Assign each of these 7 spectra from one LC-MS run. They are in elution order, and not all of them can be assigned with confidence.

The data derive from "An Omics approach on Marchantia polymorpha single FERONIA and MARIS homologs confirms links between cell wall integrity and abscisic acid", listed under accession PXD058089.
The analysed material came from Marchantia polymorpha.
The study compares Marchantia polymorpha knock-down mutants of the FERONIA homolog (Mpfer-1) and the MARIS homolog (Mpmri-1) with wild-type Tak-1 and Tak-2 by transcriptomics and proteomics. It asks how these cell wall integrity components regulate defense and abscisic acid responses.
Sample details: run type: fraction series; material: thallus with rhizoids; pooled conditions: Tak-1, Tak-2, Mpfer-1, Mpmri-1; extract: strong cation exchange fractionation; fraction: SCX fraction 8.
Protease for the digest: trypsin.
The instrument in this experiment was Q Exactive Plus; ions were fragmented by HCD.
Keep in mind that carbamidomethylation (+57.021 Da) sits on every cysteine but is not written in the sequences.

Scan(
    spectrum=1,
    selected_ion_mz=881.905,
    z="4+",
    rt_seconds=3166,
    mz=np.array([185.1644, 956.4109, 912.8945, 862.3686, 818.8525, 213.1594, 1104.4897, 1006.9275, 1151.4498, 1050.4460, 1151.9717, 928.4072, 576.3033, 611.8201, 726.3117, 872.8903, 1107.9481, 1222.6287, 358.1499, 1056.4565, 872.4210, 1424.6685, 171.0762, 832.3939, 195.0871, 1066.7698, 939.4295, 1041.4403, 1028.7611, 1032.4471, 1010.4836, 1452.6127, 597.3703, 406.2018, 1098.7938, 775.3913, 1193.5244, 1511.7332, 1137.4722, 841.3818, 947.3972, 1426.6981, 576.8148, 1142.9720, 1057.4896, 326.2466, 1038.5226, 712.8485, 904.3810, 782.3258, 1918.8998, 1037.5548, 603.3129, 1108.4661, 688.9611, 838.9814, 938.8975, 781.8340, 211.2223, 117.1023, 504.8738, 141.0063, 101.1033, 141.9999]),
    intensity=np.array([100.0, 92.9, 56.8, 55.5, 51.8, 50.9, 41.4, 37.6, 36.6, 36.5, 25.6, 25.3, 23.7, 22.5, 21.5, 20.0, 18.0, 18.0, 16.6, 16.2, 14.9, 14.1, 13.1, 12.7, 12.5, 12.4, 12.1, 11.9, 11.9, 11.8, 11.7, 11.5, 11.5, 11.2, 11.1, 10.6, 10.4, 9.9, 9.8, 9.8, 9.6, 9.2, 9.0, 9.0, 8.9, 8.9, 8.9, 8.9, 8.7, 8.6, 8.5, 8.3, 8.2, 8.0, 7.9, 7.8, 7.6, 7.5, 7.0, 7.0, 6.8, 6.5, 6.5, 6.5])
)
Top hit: LVLDRPLDDNASDSTSTSGQGSNHQSGNTYGSSR selected as M+1
Certainty: 99%
Formula: C140H223N47O60 | Matched intensity: 69% | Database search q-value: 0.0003
Peak assignments: 406.2018: y_4, 841.3818: y_8, 928.4072: y_9, 1056.4565: y_10, 1193.5244: y_11, 726.3117: y_14^2+, 818.8525: y_16^2+, 862.3686: y_17^2+, 912.8945: y_18^2+, 956.4109: y_19^2+, 1006.9275: y_20^2+, 1050.4460: y_21^2+, 1107.9481: y_22^2+, 1066.7698: y_31^3+, 1104.4897: y_32^3+, 213.1594: b_2, 326.2466: b_3, 597.3703: b_5, 1037.5548: b_9, 576.3033: b_10^2+, 1222.6287: b_11, 611.8201: b_11^2+, 1424.6685: b_13, 712.8485: b_13^2+, 1511.7332: b_14, 781.8340: y_15-NH3^2+, 904.3810: y_18-NH3^2+, 947.3972: y_19-H2O^2+, 1041.4403: y_21-H2O^2+, 1142.9720: y_23-NH3^2+, 603.3129: b_11-NH3^2+, 185.1644: a_2

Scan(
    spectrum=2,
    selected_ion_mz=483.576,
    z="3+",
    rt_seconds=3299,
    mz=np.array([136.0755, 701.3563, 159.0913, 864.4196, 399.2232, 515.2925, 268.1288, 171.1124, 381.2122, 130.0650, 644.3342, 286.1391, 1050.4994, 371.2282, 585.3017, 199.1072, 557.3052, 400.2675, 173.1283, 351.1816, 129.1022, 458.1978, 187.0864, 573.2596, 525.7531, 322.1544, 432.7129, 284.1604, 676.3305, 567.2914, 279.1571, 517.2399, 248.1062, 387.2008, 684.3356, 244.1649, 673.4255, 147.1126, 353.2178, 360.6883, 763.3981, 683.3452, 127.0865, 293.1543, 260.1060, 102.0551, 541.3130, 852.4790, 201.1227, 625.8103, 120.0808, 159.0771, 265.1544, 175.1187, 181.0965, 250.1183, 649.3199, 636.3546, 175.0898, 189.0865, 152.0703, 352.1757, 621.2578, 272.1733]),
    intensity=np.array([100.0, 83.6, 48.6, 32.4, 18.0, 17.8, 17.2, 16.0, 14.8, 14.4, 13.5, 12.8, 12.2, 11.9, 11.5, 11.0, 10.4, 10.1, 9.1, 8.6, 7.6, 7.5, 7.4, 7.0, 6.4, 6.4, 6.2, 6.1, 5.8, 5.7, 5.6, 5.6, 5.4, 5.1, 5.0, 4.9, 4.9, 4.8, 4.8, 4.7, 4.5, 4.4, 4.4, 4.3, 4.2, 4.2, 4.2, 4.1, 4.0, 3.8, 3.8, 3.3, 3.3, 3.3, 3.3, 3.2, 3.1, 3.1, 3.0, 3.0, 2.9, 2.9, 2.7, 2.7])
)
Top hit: PTSIWYGEDRPK
Certainty: 99%
Formula: C66H97N17O20 | Matched intensity: 81% | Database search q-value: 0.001
Peak assignments: 147.1126: y_1, 244.1649: y_2, 400.2675: y_3, 515.2925: y_4, 644.3342: y_5, 701.3563: y_6, 351.1816: y_6^2+, 864.4196: y_7, 432.7129: y_7^2+, 1050.4994: y_8, 525.7531: y_8^2+, 625.8103: y_10^2+, 676.3305: y_11^2+, 199.1072: b_2, 286.1391: b_3, 399.2232: b_4, 585.3017: b_5, 129.1022: y_1-H2O, 683.3452: y_6-H2O, 684.3356: y_6-NH3, 517.2399: y_8-NH3^2+, 181.0965: b_2-H2O, 268.1288: b_3-H2O, 381.2122: b_4-H2O, 567.2914: b_5-H2O, 171.1124: a_2, 371.2282: a_4, 557.3052: a_5, 173.1283: SI-CO internal, 189.0865: TS internal, 201.1227: SI internal, 387.2008: SIW internal, 458.1978: GEDR internal, 102.0551: Imm-E, 136.0755: Imm-Y, 159.0913: Imm-W

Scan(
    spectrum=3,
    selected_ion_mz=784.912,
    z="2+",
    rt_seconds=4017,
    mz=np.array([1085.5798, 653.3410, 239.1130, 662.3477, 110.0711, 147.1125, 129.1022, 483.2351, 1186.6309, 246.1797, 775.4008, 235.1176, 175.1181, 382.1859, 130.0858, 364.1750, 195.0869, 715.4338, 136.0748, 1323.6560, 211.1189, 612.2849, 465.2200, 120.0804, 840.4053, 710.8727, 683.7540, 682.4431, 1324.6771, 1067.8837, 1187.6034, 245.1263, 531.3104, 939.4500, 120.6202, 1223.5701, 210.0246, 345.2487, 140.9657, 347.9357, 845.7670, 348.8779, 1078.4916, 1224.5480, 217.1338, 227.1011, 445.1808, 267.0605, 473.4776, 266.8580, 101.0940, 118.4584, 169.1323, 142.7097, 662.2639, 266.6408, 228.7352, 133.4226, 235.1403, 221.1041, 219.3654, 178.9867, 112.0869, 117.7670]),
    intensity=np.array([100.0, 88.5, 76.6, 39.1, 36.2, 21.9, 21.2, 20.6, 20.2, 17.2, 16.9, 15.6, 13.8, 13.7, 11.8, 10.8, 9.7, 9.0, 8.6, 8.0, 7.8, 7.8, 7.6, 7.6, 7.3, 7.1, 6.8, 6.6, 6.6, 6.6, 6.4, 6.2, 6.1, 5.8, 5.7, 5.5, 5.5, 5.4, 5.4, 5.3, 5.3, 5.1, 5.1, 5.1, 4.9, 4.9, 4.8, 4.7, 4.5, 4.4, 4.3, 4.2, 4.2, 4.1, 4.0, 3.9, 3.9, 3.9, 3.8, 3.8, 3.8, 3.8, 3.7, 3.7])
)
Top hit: FPHTPGTDIAGEVVK selected as M+1
Certainty: 99%
Formula: C71H110N18O22 | Matched intensity: 74% | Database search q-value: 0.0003
Peak assignments: 147.1125: y_1, 246.1797: y_2, 345.2487: y_3, 531.3104: y_5, 715.4338: y_7, 1085.5798: y_11, 1186.6309: y_12, 662.3477: y_13^2+, 710.8727: y_14^2+, 245.1263: b_2, 382.1859: b_3, 483.2351: b_4, 1223.5701: b_12, 612.2849: b_12^2+, 129.1022: y_1-H2O, 130.0858: y_1-NH3, 653.3410: y_13-H2O^2+, 364.1750: b_3-H2O, 465.2200: b_4-H2O, 217.1338: a_2, 775.4008: precursor-H2O^2+, 211.1189: HT-CO internal, 221.1041: HT-H2O internal, 235.1176: PH internal, 239.1130: HT internal, 110.0711: Imm-H, 120.0804: Imm-F

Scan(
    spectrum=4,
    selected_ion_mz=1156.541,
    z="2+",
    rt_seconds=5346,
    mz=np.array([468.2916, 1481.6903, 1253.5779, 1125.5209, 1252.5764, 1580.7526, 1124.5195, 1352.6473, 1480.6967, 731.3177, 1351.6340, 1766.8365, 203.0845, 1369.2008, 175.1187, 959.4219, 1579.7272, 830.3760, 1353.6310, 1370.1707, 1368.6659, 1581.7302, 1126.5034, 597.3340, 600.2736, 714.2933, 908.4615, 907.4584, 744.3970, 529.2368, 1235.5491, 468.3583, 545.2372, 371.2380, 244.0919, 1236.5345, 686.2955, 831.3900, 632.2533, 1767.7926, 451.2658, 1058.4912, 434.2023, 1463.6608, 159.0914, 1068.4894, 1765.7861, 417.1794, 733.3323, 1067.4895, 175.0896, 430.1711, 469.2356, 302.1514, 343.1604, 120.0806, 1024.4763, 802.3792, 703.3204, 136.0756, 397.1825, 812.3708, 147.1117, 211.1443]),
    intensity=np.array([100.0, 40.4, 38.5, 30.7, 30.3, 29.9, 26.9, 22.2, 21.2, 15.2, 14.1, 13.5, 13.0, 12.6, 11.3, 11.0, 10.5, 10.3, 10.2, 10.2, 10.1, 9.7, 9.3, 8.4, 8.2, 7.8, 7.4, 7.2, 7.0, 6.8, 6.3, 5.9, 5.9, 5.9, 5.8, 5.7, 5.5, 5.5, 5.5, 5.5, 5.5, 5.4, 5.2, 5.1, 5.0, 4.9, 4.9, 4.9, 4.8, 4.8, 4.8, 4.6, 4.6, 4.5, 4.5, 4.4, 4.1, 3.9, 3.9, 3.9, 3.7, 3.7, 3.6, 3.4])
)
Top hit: AMVDQWVEVQGCYFEPPVR selected as M+2
Certainty: 90%
Competing matches: AMVDQWVEVQ(+0.98)GCYFEPPVR selected as M+1 (5%)
The extra dalton could be deamidation or an isotope peak.
Formula: C104H152N26O30S2 | Matched intensity: 74% | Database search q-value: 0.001 | From protein: glutathione transferase (AXG93_2646s1110, A0A176W4T0)
Peak assignments (first sequence): 175.1187: y_1, 371.2380: y_3, 468.2916: y_4, 597.3340: y_5, 744.3970: y_6, 907.4584: y_7, 1067.4895: y_8, 1124.5195: y_9, 1252.5764: y_10, 1351.6340: y_11, 1480.6967: y_12, 1579.7272: y_13, 203.0845: b_2, 302.1514: b_3, 417.1794: b_4, 545.2372: b_5, 731.3177: b_6, 830.3760: b_7, 959.4219: b_8, 1058.4912: b_9, 451.2658: y_4-NH3, 1235.5491: y_10-NH3, 1463.6608: y_12-NH3, 714.2933: b_6-NH3, 812.3708: b_7-H2O, 175.0896: a_2, 703.3204: a_6, 244.0919: DQ internal, 343.1604: VDQ internal, 430.1711: DQW internal, 529.2368: VDQW internal, 120.0806: Imm-F, 136.0756: Imm-Y, 159.0914: Imm-W, 908.4615: y_7 isotope, 1068.4894: y_8 isotope, 1125.5209: y_9 isotope, 1253.5779: y_10 isotope, 1352.6473: y_11 isotope, 1481.6903: y_12 isotope

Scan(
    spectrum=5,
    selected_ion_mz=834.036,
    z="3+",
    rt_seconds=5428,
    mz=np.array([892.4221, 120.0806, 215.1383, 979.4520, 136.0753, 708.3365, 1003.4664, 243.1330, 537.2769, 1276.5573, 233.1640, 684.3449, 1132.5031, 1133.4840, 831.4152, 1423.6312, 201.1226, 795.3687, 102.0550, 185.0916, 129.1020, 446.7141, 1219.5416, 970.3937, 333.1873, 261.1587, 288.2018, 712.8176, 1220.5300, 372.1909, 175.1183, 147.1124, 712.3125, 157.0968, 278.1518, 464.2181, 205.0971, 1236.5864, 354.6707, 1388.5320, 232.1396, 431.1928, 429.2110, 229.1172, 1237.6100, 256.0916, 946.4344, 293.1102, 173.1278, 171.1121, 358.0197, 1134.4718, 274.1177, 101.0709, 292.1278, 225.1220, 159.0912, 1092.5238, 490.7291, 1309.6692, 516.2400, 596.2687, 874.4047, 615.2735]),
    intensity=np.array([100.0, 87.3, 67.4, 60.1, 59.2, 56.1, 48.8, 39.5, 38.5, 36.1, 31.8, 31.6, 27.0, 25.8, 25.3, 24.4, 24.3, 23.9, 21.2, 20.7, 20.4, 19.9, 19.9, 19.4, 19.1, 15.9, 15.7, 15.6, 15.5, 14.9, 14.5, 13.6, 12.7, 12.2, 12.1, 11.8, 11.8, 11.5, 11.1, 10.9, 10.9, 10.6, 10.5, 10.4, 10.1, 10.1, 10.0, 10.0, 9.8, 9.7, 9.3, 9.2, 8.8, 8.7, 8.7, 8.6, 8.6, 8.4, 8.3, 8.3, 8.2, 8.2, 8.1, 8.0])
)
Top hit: IFGDYMDQYEGSLSPSPFGEMK selected as M+2
Certainty: 99%
Formula: C112H160N24O37S2 | Matched intensity: 54% | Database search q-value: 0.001 | From protein: Uncharacterized protein (AXG93_786s1100, A0A176WKF4)
Peak assignments: 147.1124: y_1, 278.1518: y_2, 464.2181: y_4, 708.3365: y_6, 354.6707: y_6^2+, 795.3687: y_7, 892.4221: y_8, 446.7141: y_8^2+, 979.4520: y_9, 1236.5864: y_12, 261.1587: b_2, 596.2687: b_5, 970.3937: b_8, 129.1020: y_1-H2O, 874.4047: y_8-H2O, 1388.5320: b_12-H2O, 233.1640: a_2, 157.0968: SP-CO internal, 173.1278: SL-CO internal, 185.0916: SP internal, 201.1226: SL internal, 205.0971: FG internal, 292.1278: QY internal, 293.1102: YE internal, 429.2110: PSPF internal, 431.1928: PFGE internal, 615.2735: PSPFGE internal, 101.0709: Imm-Q, 102.0550: Imm-E, 120.0806: Imm-F, 136.0753: Imm-Y

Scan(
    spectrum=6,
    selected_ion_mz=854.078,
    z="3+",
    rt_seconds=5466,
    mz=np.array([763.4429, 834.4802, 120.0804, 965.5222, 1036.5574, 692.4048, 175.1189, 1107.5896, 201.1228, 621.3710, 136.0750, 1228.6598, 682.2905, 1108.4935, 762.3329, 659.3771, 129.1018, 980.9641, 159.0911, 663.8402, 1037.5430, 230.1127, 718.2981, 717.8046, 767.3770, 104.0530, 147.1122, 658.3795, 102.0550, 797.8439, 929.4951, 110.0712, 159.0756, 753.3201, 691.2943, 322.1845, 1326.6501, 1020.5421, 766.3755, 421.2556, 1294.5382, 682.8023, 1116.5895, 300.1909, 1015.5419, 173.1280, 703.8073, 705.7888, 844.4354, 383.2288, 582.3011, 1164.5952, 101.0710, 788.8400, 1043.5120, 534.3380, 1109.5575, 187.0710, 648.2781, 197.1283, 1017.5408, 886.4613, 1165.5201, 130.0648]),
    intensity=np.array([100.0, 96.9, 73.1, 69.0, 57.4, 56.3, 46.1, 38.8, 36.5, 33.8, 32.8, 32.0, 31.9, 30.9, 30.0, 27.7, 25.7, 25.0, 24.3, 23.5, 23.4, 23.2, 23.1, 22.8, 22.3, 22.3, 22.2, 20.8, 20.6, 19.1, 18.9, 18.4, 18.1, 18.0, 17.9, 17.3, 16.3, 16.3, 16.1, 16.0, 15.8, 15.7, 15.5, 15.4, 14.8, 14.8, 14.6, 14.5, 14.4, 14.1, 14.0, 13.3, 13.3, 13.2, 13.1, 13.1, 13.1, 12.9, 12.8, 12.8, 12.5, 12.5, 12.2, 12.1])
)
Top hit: LDSEHPGSDVAGESAAAMAAASLVFR selected as M+1
Certainty: 99%
Formula: C108H171N31O39S | Matched intensity: 63% | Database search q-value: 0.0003 | From protein: Endoglucanase (AXG93_4751s1130, A0A176VE45)
Peak assignments: 175.1189: y_1, 322.1845: y_2, 421.2556: y_3, 534.3380: y_4, 621.3710: y_5, 692.4048: y_6, 763.4429: y_7, 834.4802: y_8, 965.5222: y_9, 1036.5574: y_10, 1107.5896: y_11, 1108.4935: b_11, 1165.5201: b_12, 1294.5382: b_13, 691.2943: b_14^2+, 762.3329: b_16^2+, 797.8439: b_17^2+, 980.9641: y_21-NH3^2+, 682.2905: b_14-H2O^2+, 717.8046: b_15-H2O^2+, 753.3201: b_16-H2O^2+, 788.8400: b_17-H2O^2+, 201.1228: a_2, 159.0756: SA internal, 187.0710: GE internal, 230.1127: SAA internal, 300.1909: SLV internal, 102.0550: Imm-E, 104.0530: Imm-M, 110.0712: Imm-H, 120.0804: Imm-F

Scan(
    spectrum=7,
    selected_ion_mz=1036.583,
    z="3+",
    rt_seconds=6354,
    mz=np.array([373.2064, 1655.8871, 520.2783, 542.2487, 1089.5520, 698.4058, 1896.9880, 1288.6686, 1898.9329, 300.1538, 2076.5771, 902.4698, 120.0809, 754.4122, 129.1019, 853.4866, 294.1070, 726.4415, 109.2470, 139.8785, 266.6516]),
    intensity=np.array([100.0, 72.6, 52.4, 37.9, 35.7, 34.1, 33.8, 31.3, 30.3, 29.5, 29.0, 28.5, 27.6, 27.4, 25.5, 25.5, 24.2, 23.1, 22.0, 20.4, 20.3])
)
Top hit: GGDAAAVVLVTDVAVLPATVVVWALQAFPEK selected as M+1
Certainty: 60%
Peak assignments: 373.2064: y_3, 520.2783: y_4, 1089.5520: y_9, 1655.8871: y_15, 542.2487: b_7, 754.4122: b_9, 853.4866: b_10, 129.1019: y_1-H2O, 120.0809: Imm-F